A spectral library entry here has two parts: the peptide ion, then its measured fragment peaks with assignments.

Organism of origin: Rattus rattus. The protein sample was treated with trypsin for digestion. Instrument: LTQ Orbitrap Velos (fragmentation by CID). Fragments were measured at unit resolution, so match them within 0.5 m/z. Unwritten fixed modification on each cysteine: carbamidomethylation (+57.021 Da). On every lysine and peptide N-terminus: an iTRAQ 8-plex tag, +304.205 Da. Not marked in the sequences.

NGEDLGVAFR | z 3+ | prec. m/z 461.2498
175.16   4 = y1; 187.17   1; 201.20   2; 219.25   1; 229.22   1; 246.66   3 = y4++;
275.38   3 = y5++; 294.40   3; 299.78   1; 303.26   3; 305.38   3; 322.30   24 = y2;
323.29   4; 331.89   7 = y6++; 351.81   7; 360.83   15 = b4++; 385.21   1; 389.49   4 = y7++;
393.32   69 = y3; 394.34   14 = y3 isotope; 399.56   1; 403.38   9; 408.47   10 = b5-H2O++; 409.35   1;
415.35   1; 416.43   6; 417.41   42 = b5++; 418.34   1; 419.33   9 = b1; 426.28   1;
428.09   3; 434.67   1; 436.91   3; 472.35   3; 476.32   3 = b2; 481.47   5;
486.47   5; 492.34   27 = y4; 493.34   6 = y4 isotope; 495.39   50 = b7++; 522.07   2; 530.89   31 = b8++;
549.33   100 = y5; 550.30   24 = y5 isotope; 586.28   2; 604.54   3 = b9++; 605.33   9 = b3; 606.38   2 = b3 isotope;
662.43   5 = y6; 663.43   1 = y6 isotope; 702.41   4 = b4-H2O; 703.39   6 = b4-NH3; 719.37   2; 720.40   56 = b4;
721.43   11 = b4 isotope; 749.39   1; 777.49   6 = y7; 778.54   3 = y7 isotope; 833.46   4 = b5; 834.52   1 = b5 isotope;
872.55   5 = b6-H2O; 873.57   3 = b6-H2O isotope; 890.52   24 = b6; 891.53   6 = b6 isotope
Certainty: high

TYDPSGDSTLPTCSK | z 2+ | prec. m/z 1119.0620
362.36   3; 388.39   4; 406.39   5 = b1; 538.45   3 = y2; 541.35   3 = a2; 551.31   6 = b2-H2O;
569.30   6 = b2; 640.44   3; 666.50   7 = b3-H2O; 667.43   2 = b3-H2O isotope; 678.38   7; 683.34   6;
684.38   100 = b3; 685.40   30 = b3 isotope; 781.55   2; 868.60   4 = b5; 878.71   3; 896.55   68 = y5;
897.64   29 = y5 isotope; 1009.67   11 = y6; 1010.79   2 = y6 isotope; 1022.60   3 = b7-H2O; 1040.50   36 = b7; 1041.60   22 = b7 isotope;
1042.86   2; 1046.61   2; 1055.35   3; 1067.03   2; 1086.63   2; 1087.95   3;
1179.64   3 = y8-H2O; 1197.69   38 = y8; 1198.65   24 = y8 isotope; 1210.61   6 = b9-H2O; 1211.61   5; 1228.66   3 = b9;
1229.56   5; 1250.64   4; 1295.55   4; 1297.67   3; 1312.63   5 = y9; 1313.66   3;
1323.62   12 = b10-H2O; 1324.73   8 = b10-H2O isotope; 1341.66   24 = b10; 1342.65   17 = b10 isotope; 1369.70   5 = y10; 1370.72   3 = y10 isotope;
1535.81   5 = y12-H2O; 1536.87   5; 1540.68   2; 1553.73   84 = y12; 1554.74   83 = y12 isotope; 1555.87   10;
1668.84   3 = y13; 1669.78   4 = y13 isotope; 1699.80   3 = b13; 1700.90   3 = b13 isotope; 1788.05   2; 1832.06   5;
1832.98   6; 1932.71   10; 1933.58   24; 1934.31   7
Certainty: high